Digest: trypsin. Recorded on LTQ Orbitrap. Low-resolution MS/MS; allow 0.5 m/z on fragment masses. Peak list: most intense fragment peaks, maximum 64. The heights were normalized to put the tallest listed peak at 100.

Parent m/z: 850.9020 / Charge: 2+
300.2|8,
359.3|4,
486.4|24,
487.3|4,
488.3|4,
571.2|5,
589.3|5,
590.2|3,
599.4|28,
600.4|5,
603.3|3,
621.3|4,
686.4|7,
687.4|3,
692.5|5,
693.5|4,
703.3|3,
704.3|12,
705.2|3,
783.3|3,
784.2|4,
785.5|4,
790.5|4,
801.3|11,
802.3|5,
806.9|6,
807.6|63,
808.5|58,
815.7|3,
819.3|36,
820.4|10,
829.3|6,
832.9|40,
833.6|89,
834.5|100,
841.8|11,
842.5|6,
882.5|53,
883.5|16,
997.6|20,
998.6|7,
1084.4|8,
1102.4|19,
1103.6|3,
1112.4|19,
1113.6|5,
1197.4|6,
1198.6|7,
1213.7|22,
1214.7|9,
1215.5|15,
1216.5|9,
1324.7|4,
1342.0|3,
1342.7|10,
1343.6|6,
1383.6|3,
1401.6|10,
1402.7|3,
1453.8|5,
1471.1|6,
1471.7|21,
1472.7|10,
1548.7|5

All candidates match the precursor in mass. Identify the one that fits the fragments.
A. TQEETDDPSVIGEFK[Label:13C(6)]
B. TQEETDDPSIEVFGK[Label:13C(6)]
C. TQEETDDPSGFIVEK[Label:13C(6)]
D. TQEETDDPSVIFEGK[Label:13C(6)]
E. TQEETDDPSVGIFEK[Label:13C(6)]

A

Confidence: firm, 99%
Peak labels:
300.2	y2
359.3	b3
486.4	y4
487.3	y4 isotope
571.2	b5-H2O
589.3	b5
599.4	y5
600.4	y5 isotope
686.4	b6-H2O
704.3	b6
705.2	b6 isotope
785.5	y7
801.3	b7-H2O
819.3	b7
820.4	b7 isotope
841.8	precursor-H2O++
882.5	y8
883.5	y8 isotope
997.6	y9
998.6	y9 isotope
1084.4	b10-H2O
1102.4	b10
1103.6	b10 isotope
1112.4	y10
1113.6	y10 isotope
1198.6	b11-NH3
1213.7	y11
1214.7	y11 isotope
1215.5	b11
1216.5	b11 isotope
1324.7	y12-H2O
1342.7	y12
1343.6	y12 isotope
1383.6	b13-H2O
1401.6	b13
1402.7	b13 isotope
1453.8	y13-H2O
1471.7	y13
1472.7	y13 isotope
1548.7	b14